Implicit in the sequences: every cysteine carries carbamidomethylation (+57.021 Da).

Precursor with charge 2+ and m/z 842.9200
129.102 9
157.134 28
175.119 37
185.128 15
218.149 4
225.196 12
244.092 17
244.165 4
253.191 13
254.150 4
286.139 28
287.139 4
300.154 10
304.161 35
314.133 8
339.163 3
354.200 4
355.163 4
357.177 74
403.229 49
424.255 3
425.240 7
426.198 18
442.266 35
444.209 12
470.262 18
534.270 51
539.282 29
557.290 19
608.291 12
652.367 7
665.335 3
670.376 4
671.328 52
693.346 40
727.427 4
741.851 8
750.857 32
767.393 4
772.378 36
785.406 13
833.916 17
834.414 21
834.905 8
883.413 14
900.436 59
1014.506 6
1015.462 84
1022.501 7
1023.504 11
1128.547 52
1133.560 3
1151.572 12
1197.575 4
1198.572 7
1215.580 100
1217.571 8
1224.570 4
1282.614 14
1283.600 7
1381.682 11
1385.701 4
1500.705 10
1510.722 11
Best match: AIDGLSLDQTHMVER
Match probability: 0.99
Modifications: none | Precursor mass error: +0.3 ppm | Intensity explained: 87% | Backbone bonds with an ion: 13 of 14 | Source protein: Exostosin-2 (EXT2, Q93063) | Position in protein: 659-673 | Measured neutral mass: 1683.825 Da
Annotated peaks:
175.119: y1
304.161: y2
403.229: y3
534.270: y4
671.328: y5
772.378: y6
900.436: y7
1015.462: y8
1128.547: y9
1215.580: y10
608.291: y10(2+)
693.346: y12(2+)
1500.705: y13
750.857: y13(2+)
185.128: b2
300.154: b3
357.177: b4
470.262: b5
557.290: b6
670.376: b7
785.406: b8
1014.506: b10
1151.572: b11
1282.614: b12
1381.682: b13
1510.722: b14
883.413: y7-NH3
1197.575: y10-H2O
741.851: y13-H2O(2+)
339.163: b4-H2O
539.282: b6-H2O
652.367: b7-H2O
767.393: b8-H2O
1133.560: b11-H2O
157.134: a2
442.266: a5
833.916: p-H2O(2+)
834.414: p-NH3(2+)
244.092: internal DQ
286.139: internal IDG
444.209: internal SLDQ

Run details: The biological material was derived from Homo sapiens. Acquired with HCD fragmentation.